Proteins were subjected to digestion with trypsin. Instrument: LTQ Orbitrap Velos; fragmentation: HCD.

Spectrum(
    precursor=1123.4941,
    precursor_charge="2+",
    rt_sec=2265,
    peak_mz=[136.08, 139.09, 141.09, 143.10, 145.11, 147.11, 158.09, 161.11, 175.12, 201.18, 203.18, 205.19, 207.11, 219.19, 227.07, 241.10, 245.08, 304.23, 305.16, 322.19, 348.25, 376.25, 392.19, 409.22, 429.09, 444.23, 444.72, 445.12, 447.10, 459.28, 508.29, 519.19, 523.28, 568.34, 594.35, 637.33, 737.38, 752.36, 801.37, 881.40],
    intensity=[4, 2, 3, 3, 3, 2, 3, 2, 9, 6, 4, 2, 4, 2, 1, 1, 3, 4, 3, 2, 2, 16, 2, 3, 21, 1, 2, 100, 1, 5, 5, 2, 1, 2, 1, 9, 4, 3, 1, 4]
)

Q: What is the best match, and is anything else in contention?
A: [iTRAQ8plex]-AM[Oxidation]YDYSAQDEDEVSFR
Assignment confidence: 0.99

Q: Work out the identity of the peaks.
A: 136.08 is immonium Y, 158.09 is y1-NH3, 175.12 is y1, 305.16 is y2-NH3, 322.19 is y2, 348.25 is a1, 376.25 is b1, 392.19 is y3-NH3, 409.22 is y3, 459.28 is b2-CH4SO, 508.29 is y4, 523.28 is b2, 637.33 is y5, 737.38 is b4-CH4SO, 752.36 is y6, 801.37 is b4, 881.40 is y7